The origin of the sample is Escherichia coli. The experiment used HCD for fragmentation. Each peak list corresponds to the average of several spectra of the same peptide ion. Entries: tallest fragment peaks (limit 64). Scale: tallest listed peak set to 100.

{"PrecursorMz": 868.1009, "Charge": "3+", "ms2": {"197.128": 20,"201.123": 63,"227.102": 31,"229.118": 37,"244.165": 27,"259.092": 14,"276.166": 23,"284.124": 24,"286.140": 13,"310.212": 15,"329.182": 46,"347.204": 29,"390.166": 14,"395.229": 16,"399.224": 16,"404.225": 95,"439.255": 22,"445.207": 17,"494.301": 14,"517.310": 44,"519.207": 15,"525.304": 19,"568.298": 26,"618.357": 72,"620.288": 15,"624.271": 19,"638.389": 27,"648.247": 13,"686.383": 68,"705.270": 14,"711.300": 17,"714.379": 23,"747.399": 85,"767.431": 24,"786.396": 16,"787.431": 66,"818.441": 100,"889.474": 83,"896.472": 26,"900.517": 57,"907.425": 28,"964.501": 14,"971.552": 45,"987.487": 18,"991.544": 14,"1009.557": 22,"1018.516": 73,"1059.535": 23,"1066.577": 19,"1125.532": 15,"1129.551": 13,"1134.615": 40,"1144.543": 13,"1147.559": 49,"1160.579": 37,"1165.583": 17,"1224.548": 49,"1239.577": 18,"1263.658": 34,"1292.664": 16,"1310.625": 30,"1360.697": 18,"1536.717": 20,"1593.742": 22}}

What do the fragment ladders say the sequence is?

The precursor at m/z 868.1009 with charge 3+ has a neutral mass of 2601.281 Da.

Starting from water plus a proton (19.018), the y series reads from the C-terminus:
y2 276.166: +257.148 = a gap that could be E + K, or R + T
y3 347.204: +71.038 = A
y4 404.225: +57.021 = G
y5 517.310: +113.085 = L/I
y6 618.357: +101.047 = T
y7 747.399: +129.042 = E
y8 818.441: +71.042 = A
y9 889.474: +71.033 = A
y10 1018.516: +129.042 = E
y11 1147.559: +129.043 = E
y12 1310.625: +163.066 = Y
y14 1536.717: +226.092 = a gap that could be E + P
y15 1593.742: +57.025 = G
MH+ exceeds the last y ion by 1008.55, corresponding to an unresolved gap

b-ion series, N-terminus onward, starting at 1.007 (a proton):
b2 201.123: +200.116 = a gap that could be L/I + S, or T + V
b3 329.182: +128.059 = Q
b5 525.304: +196.122 = a gap that could be P + V
b6 638.389: +113.085 = L/I
b7 767.431: +129.042 = E
b8 896.472: +129.041 = E
b9 1009.557: +113.085 = L/I
b10 1066.577: +57.020 = G
b12 1292.664: +226.087 = a gap that could be E + P

Together the steps give [gap 200.116]Q[gap 196.122]LEELG[gap 226.087]YEEAAETLGA[gap 257.148], with each open stretch written as its mass. Mass does not tell L from I, so L stands for either.

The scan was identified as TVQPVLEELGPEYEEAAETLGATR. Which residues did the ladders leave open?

200.116 Da is TV, whose residues add up to 200.116.
196.122 Da is PV, whose residues add up to 196.121.
226.087 Da is PE, whose residues add up to 226.095.
257.148 Da is TR, whose residues add up to 257.149.
Total: 2601.281 Da calculated, 2601.281 Da from the precursor.

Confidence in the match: 0.99
Annotated peaks: 818.441 -> y8, 404.225 -> y4, 747.399 -> y7, 889.474 -> y9, 1018.516 -> y10, 618.357 -> y6, 201.123 -> b2, 1147.559 -> y11, 329.182 -> b3, 517.310 -> y5, 227.102 -> internal PE, 1310.625 -> y12, 347.204 -> y3, 638.389 -> b6, 568.298 -> internal PVLEE, 896.472 -> b8, 284.124 -> internal GPE, 767.431 -> b7, 276.166 -> y2, 1593.742 -> y15, 1009.557 -> b9, 439.255 -> internal PVLE, 1536.717 -> y14, 197.128 -> internal PV, 525.304 -> b5, 1066.577 -> b10, 1292.664 -> b12, 310.212 -> internal PVL, 519.207 -> internal PEYE, 259.092 -> internal EE, 991.544 -> b9-H2O, 390.166 -> internal PEY, 648.247 -> internal PEYEE, 1129.551 -> y11-H2O